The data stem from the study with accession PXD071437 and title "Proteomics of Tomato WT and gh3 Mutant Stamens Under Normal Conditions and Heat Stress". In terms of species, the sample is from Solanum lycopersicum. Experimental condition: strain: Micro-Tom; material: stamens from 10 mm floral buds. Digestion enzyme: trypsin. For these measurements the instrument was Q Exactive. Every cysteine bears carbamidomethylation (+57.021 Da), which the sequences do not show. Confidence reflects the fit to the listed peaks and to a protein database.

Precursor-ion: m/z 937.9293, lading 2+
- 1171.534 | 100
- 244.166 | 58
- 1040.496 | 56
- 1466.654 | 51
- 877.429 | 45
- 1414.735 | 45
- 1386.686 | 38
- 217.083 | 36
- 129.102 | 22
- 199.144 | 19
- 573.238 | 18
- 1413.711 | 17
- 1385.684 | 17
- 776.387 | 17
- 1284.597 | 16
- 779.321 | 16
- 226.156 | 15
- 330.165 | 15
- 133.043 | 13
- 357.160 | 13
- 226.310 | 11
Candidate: TDICTIMYTSGTTGEPK
Estimated confidence: very high
Other possibilities: none in contention
PTMs: only the fixed ones; Chemical formula: C78H127N19O30S2; Theoretical neutral mass: 1873.8438 Da; Precursor error: +0.1 ppm; Share of listed intensity explained: 67%; From protein: Long-chain-fatty-acid--CoA ligase (A0A3Q7IF77); Residues: 623-639; Organism: Solanum lycopersicum; Precursor neutral mass: 1873.844 Da; Stretches of unproven order: T1-D2, S10-E15, P16-K17
Assignments: 129.102 = y1-H2O+, 133.043 = immonium C(cam), 217.083 = b2+, 226.156 = y2-H2O+, 244.166 = y2+, 330.165 = b3+, 573.238 = b5-H2O+, 776.387 = y8+, 877.429 = y9+, 1040.496 = y10+, 1171.534 = y11+, 1284.597 = y12+, 1385.684 = y13+